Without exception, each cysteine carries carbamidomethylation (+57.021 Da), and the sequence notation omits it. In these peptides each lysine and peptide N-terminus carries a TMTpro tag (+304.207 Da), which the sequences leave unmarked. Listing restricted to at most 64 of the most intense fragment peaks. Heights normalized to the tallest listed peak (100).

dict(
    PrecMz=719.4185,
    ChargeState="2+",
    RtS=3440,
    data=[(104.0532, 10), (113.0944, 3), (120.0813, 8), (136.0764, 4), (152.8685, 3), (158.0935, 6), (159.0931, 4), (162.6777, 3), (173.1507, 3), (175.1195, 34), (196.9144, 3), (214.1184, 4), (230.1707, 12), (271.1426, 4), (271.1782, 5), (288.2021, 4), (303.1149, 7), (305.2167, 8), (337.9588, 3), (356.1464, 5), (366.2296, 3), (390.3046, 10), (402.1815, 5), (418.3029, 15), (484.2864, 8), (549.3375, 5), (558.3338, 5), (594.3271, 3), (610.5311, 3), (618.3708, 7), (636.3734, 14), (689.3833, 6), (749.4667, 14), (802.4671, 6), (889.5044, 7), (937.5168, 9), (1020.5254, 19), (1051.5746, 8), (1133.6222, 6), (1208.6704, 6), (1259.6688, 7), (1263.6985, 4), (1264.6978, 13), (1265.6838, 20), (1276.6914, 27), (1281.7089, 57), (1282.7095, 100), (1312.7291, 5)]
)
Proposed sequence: LMSIMGNVLR - 99%
Elemental formula: C56[13C]7H113N15[15N]2O16S2
Calculated mass: 1436.8168 Da
Error: +3.9 ppm
Matched intensity: 43%
Backbone bonds with an ion: 9 of 9
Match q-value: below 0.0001
Neutral mass: 1436.822 Da
Annotation:
104.0532	imm M
158.0935	y1-NH3
175.1195	y1
271.1426	internal GNV
271.1782	y2-NH3
288.2021	y2
303.1149	internal MGN
305.2167	tag ion
390.3046	a1
402.1815	internal MGNV
418.3029	b1
484.2864	y4-NH3
549.3375	b2
558.3338	y5
618.3708	b3-H2O
636.3734	b3
689.3833	y6
749.4667	b4
802.4671	y7
889.5044	y8
937.5168	b6
1020.5254	y9
1051.5746	b7
1133.6222	b8-NH3
1263.6985	b9

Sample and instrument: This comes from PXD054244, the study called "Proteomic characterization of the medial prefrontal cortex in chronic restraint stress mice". The sample is from Mus musculus. Sample conditions: material: medial prefrontal cortex. The protease used was trypsin. The mass spectrometer used for acquisition was Orbitrap Fusion Lumos.